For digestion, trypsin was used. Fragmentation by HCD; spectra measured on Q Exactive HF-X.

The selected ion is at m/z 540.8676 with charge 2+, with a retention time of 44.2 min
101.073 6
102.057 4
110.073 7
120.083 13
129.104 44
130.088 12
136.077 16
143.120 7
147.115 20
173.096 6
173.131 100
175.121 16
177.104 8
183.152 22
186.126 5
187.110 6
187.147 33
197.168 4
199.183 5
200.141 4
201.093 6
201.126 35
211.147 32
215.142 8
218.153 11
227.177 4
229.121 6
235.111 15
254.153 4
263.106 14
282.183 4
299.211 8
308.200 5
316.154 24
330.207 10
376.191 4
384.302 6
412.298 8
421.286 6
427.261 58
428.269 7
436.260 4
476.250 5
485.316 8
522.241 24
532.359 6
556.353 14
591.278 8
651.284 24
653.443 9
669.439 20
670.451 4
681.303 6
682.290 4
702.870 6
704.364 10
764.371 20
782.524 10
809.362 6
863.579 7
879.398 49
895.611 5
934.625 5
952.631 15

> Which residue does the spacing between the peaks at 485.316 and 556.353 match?
gap=71.037; residue=alanine (A); residue mass=71.037

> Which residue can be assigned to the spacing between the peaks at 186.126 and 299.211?
The gap equals 113.085 and corresponds to leucine or isoleucine (L/I), which has a residue mass of 113.084.

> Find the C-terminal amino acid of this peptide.
That is lysine (K).

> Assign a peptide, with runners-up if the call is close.
KGLIIAGPLAK
Match probability: 0.99

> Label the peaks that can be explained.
{"129.104": "y1-H2O+", "130.088": "y1-NH3+", "147.115": "y1+", "186.126": "b2+", "200.141": "y2-H2O+", "201.126": "y2-NH3+", "218.153": "y2+", "282.183": "b3-NH3+", "299.211": "b3+", "384.302": "a4+", "412.298": "b4+", "485.316": "y5+", "532.359": "precursor-NH3++", "556.353": "y6+", "653.443": "b7+", "669.439": "y7+", "782.524": "y8+", "863.579": "b9+", "895.611": "y9+", "934.625": "b10+", "952.631": "y10+"}
Another precursor seems to contribute: SLDLESMER/2 at m/z 540.26, with y1+ 175.121, b3+ 316.154, y4+ 522.241, y5+ 651.284, y6+ 764.371, y7+ 879.398